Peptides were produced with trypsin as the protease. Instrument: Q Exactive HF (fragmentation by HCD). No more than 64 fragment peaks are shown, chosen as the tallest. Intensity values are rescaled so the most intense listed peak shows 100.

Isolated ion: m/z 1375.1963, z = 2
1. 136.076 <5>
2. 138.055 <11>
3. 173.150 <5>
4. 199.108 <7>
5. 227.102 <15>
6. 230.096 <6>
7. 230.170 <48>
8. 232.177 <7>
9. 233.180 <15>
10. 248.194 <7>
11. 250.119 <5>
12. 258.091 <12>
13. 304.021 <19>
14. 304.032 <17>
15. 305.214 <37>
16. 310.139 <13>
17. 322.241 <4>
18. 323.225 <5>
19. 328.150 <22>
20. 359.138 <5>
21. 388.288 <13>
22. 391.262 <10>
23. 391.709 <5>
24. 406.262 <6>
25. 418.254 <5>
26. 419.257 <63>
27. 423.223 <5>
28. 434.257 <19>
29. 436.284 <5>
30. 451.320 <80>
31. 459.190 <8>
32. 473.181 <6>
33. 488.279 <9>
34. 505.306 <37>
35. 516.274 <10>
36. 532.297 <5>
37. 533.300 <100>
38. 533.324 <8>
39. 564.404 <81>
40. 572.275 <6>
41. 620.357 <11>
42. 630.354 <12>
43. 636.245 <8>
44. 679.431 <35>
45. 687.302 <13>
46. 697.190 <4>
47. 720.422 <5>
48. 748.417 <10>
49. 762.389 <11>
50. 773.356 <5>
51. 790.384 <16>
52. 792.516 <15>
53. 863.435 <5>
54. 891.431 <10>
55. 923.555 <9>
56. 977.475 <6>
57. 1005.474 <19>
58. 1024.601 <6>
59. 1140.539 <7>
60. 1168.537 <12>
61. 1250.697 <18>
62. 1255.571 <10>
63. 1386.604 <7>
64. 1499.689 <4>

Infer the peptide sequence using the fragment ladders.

The precursor appears at m/z 1375.1963 with charge 2+; its neutral mass is 2748.378 Da.

For the y series, read from the C-terminus and start from water plus a proton (19.018):
y1 451.320: +432.302 = K(+304.21)
y2 564.404: +113.084 = L/I
y3 679.431: +115.027 = D
y4 792.516: +113.085 = L/I
y5 923.555: +131.039 = M
y6 1024.601: +101.046 = T
y8 1250.697: +226.096 = a gap (could be E + P, in either order)
The gap from the last y ion to the whole peptide (MH+) is 1498.69, which corresponds to a gap, not read here

Starting from a proton (1.007), the b series reads from the N-terminus:
b1 419.257: +418.250 = N with the terminal +304.21
b2 533.300: +114.043 = N
b3 630.354: +97.054 = P
b4 790.384: +160.030 = C(+57.02)
b5 891.431: +101.047 = T
b6 1005.474: +114.043 = N
b7 1168.537: +163.063 = Y
b8 1255.571: +87.034 = S
b9 1386.604: +131.033 = M
b10 1499.689: +113.085 = L/I

What the steps support is (tmtpro)-NNPC(cam)TNYSML<226.096>TMLDLK(tmtpro); they leave the rest open. I and L are not distinguished.

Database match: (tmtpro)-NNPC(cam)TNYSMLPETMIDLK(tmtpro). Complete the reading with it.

PE accounts for the 226.096 gap (calc. 226.095).
The whole peptide comes to 2748.378 Da, against 2748.378 measured.

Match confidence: secure
Interpreted peaks:
136.076: Y immonium
199.108: PE-CO internal
227.102: PE internal
230.096: PC(cam)-CO internal
258.091: PC(cam) internal
305.214: intact tag
310.139: PET-H2O internal
328.150: PET internal
359.138: PC(cam)T internal
391.262: a1
419.257: b1
451.320: y1
459.190: PETM internal
473.181: NPC(cam)T internal
505.306: a2
516.274: b2-NH3
533.300: b2
564.404: y2
572.275: PETMI internal
630.354: b3
636.245: PC(cam)TNY internal
679.431: y3
687.302: PETMID internal
762.389: a4
773.356: b4-NH3
790.384: b4
792.516: y4
863.435: a5
891.431: b5
923.555: y5
977.475: a6
1005.474: b6
1024.601: y6
1140.539: a7
1168.537: b7
1250.697: y8
1255.571: b8
1386.604: b9
1499.689: b10